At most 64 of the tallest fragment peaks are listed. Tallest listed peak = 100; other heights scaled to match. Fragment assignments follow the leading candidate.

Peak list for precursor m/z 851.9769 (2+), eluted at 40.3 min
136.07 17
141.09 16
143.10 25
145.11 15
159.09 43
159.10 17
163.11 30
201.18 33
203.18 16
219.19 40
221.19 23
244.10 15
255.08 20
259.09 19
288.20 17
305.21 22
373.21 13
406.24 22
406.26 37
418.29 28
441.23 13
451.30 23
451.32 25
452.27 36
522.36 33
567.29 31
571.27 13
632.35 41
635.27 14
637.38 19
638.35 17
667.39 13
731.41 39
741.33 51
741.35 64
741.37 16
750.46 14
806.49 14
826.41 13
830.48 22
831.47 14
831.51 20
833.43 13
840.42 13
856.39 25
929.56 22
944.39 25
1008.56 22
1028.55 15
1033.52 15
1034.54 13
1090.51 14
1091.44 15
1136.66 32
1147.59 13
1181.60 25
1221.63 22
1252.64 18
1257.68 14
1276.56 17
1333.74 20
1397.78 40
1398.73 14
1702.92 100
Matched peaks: 451.32 -> y1, 452.27 -> b1, 522.36 -> y2, 637.38 -> y3, 638.35 -> b3, 750.46 -> y4, 840.42 -> b5, 1136.66 -> y8, 1181.60 -> b8, 1252.64 -> b9
Peptide matches:
1. [+304.2054]-FN[+0.9840]AMALLDAK[+304.2054] (confident, 99%)
Mods: an iTRAQ 8-plex tag on the N-terminus, deamidation on N2 and an iTRAQ 8-plex tag on K10
Calculated mass: 1701.9585 Da
Error: -11.3 ppm
Explained intensity: 15%
Measured neutral mass: 1701.939 Da
Order not fixed by the main ion series: M4-A5

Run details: Sample from Arachis hypogaea. Experimental condition: run type: fraction series; material: shell; extract: high-pH reversed-phase peptide fraction; itraq channels: mixed treatment conditions. The sample was digested using trypsin. Analysis was carried out on TripleTOF 5600.